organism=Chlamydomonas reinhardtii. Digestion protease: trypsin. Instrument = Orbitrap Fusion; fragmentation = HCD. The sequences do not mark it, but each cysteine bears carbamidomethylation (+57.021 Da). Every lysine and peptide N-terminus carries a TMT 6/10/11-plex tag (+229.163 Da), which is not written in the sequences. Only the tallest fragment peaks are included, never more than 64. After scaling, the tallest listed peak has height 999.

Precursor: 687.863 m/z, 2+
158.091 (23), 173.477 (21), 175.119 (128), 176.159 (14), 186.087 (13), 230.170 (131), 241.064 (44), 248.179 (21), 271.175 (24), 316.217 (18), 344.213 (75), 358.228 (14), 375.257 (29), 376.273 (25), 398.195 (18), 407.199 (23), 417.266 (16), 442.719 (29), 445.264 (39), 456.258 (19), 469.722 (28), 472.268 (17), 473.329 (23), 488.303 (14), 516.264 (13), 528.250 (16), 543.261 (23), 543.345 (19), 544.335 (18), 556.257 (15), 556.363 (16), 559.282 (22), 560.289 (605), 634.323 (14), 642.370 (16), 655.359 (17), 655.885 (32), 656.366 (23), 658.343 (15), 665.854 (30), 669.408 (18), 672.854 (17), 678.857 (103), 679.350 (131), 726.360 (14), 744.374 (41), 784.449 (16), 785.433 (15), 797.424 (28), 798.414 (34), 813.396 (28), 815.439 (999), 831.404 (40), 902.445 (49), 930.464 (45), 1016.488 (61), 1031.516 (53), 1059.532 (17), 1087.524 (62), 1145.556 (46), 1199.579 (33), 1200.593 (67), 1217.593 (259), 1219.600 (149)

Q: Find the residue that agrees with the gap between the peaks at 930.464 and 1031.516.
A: The observed gap, 101.052, agrees with the residue mass of threonine (T), 101.048.

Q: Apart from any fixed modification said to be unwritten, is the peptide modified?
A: The answer is no.

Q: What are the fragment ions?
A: y1-NH3 (158.091) | y1 (175.119) | int AN (186.087) | intact tag (230.170) | y2-NH3 (271.175) | a1 (316.217) | b1 (344.213) | a2 (417.266) | b2 (445.264) | y4-NH3 (456.258) | y10 2+ (516.264) | b3-NH3 (543.261) | b3 (560.289) | precursor-H2O 2+ (678.857) | precursor-NH3 2+ (679.350) | b5-H2O (726.360) | b5 (744.374) | y8-H2O (797.424) | y8-NH3 (798.414) | b6-H2O (813.396) | y8 (815.439) | b6 (831.404) | b7 (902.445) | y9 (930.464) | b8 (1016.488) | y10 (1031.516) | a9 (1059.532) | b9 (1087.524)

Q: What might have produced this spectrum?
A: NTDPSSANALR - 0.99

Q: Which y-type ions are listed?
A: y1, y8, y9 and y10.

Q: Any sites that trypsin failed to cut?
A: None were missed.

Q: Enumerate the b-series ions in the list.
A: b1, b2, b3, b5, b6, b7, b8 and b9.